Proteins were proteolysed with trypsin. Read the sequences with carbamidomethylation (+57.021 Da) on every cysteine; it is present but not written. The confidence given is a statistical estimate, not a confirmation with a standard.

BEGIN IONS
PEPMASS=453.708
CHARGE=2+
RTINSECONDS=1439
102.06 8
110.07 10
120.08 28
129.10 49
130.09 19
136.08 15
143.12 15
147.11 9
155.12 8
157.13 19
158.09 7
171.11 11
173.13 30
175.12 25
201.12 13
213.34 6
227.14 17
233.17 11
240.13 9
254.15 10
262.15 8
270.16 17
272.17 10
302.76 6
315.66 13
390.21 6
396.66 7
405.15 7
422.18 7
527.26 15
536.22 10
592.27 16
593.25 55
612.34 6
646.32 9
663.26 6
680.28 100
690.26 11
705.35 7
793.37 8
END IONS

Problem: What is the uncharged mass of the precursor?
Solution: A neutral mass of 905.401 Da follows from (m/z − 1.00728) × 2.

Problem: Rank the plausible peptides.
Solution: [Acetyl]-ALSGNCSR (prob. 99%)

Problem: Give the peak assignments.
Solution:
* 175.12 = y1
* 262.15 = y2
* 422.18 = y3
* 536.22 = y4
* 593.25 = y5
* 680.28 = y6
* 793.37 = y7
* 227.14 = b2
* 158.09 = y1-NH3
* 405.15 = y3-NH3
* 663.26 = y6-NH3

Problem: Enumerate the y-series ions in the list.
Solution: y1, y2, y3, y4, y5, y6 and y7.